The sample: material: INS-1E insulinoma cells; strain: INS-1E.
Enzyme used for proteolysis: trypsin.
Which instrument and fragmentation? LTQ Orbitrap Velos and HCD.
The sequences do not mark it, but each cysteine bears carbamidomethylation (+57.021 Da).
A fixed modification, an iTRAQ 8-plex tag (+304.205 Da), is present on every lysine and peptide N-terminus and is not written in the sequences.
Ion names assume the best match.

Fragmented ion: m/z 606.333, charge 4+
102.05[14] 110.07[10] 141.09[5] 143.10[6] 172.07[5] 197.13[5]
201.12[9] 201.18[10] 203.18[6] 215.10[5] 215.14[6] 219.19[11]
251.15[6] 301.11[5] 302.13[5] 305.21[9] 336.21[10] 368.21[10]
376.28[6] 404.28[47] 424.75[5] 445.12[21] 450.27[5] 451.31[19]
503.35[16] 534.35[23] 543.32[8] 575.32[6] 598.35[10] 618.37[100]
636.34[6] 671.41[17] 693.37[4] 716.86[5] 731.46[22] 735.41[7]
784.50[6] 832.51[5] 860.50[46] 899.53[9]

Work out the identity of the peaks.
mz,ion
451.31,y1
598.35,y2
735.41,y3
368.21,y3^2
424.75,y4^2
575.32,y7^2
404.28,b1
503.35,b2
618.37,b3
731.46,b4
860.50,b5
534.35,y2-CH4SO
671.41,y3-CH4SO
336.21,y3-CH4SO^2
784.50,y4-CH4SO
899.53,y5-CH4SO
543.32,y7-CH4SO^2
716.86,y10-NH3^2
376.28,a1
832.51,a5
172.07,int(NG)
215.10,int(VD)
251.15,int(LH)
301.11,int(NGE)
302.13,int(SVD)
102.05,immonium E
110.07,immonium H
305.21,tag ion

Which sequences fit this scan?
VVDIEINGESVDLHM[+15.9949]K
ID confidence: near certain

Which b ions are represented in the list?
b1, b2, b3, b4 and b5.

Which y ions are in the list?
y1, y2, y3, y4 and y7.

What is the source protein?
phosphatidate phosphatase (Lpin1, A6HAS6, Rattus norvegicus), residues 113 to 128.